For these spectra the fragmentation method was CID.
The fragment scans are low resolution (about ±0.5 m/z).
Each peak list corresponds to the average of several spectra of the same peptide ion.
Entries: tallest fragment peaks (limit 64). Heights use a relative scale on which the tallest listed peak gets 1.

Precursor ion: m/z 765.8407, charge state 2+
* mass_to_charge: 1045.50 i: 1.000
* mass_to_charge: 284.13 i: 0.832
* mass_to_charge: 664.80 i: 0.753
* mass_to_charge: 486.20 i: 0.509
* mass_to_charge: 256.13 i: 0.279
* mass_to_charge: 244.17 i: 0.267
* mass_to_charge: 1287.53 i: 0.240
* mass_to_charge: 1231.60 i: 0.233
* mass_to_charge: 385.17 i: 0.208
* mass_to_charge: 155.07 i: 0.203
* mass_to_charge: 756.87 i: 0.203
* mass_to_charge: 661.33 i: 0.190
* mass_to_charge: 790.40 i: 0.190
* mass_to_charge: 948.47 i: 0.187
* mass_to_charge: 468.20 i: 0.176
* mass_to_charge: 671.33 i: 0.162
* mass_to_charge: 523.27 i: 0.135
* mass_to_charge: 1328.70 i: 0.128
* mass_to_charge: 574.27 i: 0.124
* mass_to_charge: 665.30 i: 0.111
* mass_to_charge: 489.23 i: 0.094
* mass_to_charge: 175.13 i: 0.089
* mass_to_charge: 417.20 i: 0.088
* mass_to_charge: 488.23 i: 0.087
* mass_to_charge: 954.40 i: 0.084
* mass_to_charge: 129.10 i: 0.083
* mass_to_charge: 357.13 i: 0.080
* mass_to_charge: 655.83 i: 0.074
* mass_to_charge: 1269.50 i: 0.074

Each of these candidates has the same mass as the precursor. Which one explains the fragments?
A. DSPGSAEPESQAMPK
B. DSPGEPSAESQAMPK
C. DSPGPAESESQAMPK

B fits best.

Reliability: confident, 99%
Identified fragments:
129.10: y_1-H2O
175.13: a_2
244.17: y_2
357.13: b_4
468.20: b_5-H2O
486.20: b_5
523.27: y_10++
574.27: y_5
655.83: y_13-H2O++
661.33: y_6
664.80: y_13++
756.87: precursor-H2O++
790.40: y_7
948.47: y_9
1045.50: y_10
1231.60: y_12
1269.50: b_13-H2O
1287.53: b_13
1328.70: y_13